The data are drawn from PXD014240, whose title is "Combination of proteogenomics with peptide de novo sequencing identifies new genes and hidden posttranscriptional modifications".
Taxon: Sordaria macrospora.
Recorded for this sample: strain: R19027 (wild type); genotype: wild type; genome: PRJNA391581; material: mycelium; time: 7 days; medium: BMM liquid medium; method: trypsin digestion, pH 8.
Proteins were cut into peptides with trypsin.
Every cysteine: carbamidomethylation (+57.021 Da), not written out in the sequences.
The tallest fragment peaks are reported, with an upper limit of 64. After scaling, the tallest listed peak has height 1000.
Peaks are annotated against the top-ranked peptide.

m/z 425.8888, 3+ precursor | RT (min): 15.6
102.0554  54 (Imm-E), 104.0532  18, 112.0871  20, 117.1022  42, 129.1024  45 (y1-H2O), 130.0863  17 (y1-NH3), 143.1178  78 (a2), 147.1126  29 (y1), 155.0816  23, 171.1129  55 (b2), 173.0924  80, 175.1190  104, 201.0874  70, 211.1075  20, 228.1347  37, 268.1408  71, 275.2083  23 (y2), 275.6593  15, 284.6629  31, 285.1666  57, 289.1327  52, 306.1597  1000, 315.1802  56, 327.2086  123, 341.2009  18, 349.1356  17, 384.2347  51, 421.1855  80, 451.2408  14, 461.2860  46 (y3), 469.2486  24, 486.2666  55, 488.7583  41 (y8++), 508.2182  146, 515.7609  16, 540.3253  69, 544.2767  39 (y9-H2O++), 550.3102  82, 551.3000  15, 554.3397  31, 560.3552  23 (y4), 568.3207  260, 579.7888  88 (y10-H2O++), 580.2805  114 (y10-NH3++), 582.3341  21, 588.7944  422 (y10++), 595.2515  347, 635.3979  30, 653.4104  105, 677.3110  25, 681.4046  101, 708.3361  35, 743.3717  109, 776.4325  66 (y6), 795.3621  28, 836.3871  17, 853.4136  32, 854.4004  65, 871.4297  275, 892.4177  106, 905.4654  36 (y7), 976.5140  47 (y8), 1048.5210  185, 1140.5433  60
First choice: VAEAESEVWKK
Probability correct: 0.90
Modified residues: none; Formula: C57H90N14O19; Calculated monoisotopic mass: 1274.6507 Da; Precursor mass error: -4.8 ppm; Share of listed intensity explained: 22%; Bonds covered: 9 of 10; Precursor neutral mass: 1274.645 Da; Stretches of unproven order: S6-E7